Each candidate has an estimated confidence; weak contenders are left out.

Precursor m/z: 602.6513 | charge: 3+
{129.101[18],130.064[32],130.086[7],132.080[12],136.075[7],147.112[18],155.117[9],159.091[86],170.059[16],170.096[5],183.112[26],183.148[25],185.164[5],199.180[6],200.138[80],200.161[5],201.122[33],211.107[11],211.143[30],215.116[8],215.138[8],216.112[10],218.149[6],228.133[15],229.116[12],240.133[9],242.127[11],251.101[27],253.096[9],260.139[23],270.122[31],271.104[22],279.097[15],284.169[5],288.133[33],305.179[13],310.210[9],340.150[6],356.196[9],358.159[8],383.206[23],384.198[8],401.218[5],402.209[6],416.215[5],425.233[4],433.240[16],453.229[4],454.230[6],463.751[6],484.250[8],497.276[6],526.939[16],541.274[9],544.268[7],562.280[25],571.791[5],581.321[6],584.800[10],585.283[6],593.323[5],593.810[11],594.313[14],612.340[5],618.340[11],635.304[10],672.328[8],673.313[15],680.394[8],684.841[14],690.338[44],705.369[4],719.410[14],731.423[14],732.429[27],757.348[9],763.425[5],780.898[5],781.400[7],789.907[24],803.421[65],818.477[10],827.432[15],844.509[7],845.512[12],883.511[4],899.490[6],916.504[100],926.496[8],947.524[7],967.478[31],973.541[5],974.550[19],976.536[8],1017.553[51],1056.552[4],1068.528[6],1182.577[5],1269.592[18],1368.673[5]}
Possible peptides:
1. NLPLVSNTPLSEHEQK | 99%
Calculated mass: 1804.9319 Da
Mass error: +0.1 ppm
Intensity explained: 20%
Protein match: GYF domain-containing protein gyf-1 (gyf-1, Q09237)
Residues: 108-123
Order not shown by the fragments: N1-L2, P3-L4, P9-L10, S11-E12, H13-Q15
Fragment assignments: 129.101 -> y1-H2O, 130.086 -> y1-NH3, 147.112 -> y1, 200.138 -> a2, 211.107 -> b2-NH3, 228.133 -> b2, 484.250 -> y8++, 526.939 -> y14+++, 541.274 -> y4, 635.304 -> y11++, 684.841 -> y12++, 757.348 -> y6, 780.898 -> y14-H2O++, 781.400 -> y14-NH3++, 789.907 -> y14++, 967.478 -> y8, 1068.528 -> y9, 1182.577 -> y10, 1269.592 -> y11, 1368.673 -> y12

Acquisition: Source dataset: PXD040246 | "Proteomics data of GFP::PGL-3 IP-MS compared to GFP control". Taxon: Caenorhabditis elegans. The peptides result from digestion with trypsin. Note that the data were acquired on Orbitrap Exploris 480 with HCD fragmentation.